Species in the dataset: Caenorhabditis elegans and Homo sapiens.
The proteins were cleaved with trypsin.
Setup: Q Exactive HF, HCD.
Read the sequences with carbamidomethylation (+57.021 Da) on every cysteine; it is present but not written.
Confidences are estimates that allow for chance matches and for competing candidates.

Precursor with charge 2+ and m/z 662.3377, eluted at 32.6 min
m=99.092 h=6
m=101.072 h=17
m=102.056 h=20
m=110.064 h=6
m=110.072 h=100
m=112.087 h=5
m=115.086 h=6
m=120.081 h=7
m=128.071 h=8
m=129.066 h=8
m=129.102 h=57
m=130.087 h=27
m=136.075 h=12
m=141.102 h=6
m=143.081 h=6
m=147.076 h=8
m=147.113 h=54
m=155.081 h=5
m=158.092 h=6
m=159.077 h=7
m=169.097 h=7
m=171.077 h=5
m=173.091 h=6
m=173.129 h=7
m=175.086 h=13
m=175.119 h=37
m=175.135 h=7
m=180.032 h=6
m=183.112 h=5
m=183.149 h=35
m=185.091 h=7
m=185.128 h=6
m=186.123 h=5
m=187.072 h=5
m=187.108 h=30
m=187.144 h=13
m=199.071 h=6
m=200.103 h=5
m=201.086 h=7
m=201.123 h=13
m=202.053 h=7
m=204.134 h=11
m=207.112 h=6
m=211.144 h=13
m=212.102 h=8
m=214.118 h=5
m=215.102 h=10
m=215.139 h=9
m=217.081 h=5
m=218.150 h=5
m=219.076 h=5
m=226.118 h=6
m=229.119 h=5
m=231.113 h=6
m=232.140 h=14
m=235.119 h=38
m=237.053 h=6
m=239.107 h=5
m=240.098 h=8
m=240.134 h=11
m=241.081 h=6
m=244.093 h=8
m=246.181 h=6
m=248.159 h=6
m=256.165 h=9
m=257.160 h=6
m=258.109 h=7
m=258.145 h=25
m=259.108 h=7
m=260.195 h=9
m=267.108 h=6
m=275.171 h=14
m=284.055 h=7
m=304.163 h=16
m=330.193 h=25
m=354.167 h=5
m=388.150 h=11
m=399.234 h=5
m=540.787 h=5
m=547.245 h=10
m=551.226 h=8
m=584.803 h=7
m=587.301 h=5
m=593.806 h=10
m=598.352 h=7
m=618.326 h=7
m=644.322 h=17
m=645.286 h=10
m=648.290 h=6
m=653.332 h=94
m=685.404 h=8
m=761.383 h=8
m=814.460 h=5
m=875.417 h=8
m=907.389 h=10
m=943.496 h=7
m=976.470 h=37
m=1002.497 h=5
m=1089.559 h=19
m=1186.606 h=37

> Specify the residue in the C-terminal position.
Arginine, symbol R.

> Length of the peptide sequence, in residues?
Residues: 11.

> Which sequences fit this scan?
HPITNLNTEER
Match probability: 99%

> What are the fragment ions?
- y1, 175.12
- y2, 304.16
- y5, 648.29
- y6, 761.38
- y7, 875.42
- y8, 976.47
- y9, 1089.56
- y10, 1186.61
- y10++, 593.81
- b2, 235.12
- y1-NH3, 158.09
- y10-H2O++, 584.80
- b3-H2O, 330.19
- b9-H2O, 1002.50
- precursor-H2O++, 653.33
- E immonium, 102.06
- H immonium, 110.07
- R-NH3 immonium, 112.09

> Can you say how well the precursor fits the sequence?
The expected m/z is 662.3362, making the error +2.2 ppm.

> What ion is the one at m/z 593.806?
m/z 593.806: y10++, the last 10 residues (PITNLNTEER), charge 2+.

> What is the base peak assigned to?
The ion H immonium gives the peak at m/z 110.072; it corresponds to the immonium ion of histidine.